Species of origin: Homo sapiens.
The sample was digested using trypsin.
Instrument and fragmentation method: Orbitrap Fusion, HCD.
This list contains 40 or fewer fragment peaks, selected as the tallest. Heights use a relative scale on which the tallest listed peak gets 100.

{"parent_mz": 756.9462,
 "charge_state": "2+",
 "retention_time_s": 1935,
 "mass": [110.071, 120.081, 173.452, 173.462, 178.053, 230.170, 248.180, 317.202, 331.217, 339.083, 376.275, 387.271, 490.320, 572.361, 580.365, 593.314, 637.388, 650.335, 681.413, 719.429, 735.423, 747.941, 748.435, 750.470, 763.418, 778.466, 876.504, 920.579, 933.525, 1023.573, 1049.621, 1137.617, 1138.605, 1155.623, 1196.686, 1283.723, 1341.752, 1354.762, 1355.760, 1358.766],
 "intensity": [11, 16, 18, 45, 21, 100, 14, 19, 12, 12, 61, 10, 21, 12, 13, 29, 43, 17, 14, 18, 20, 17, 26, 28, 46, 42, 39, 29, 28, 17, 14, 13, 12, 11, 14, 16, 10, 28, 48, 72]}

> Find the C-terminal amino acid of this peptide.
Lysine (K)

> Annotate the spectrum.
120.081 [imm(F)] | 230.170 [cleaved tag] | 317.202 [b1] | 376.275 [y1] | 490.320 [y2] | 593.314 [b3] | 637.388 [y3] | 650.335 [b4] | 735.423 [a5] | 747.941 [precursor-H2O++] | 748.435 [precursor-NH3++] | 750.470 [y4] | 763.418 [b5] | 876.504 [b6] | 920.579 [y6] | 1023.573 [b7] | 1049.621 [y7] | 1137.617 [b8] | 1196.686 [y8]

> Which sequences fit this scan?
[+229.1629]-SFEGLIFNK[+229.1629]
Reliability: secure

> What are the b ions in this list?
b1, b3, b4, b5, b6, b7 and b8.

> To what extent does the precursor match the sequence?
The mass error is +1.6 ppm, as the calculated m/z is 756.9450.

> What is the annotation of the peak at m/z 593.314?
The ion b3 gives the peak at m/z 593.314; it corresponds to the first 3 residues (SFE), charge 1+.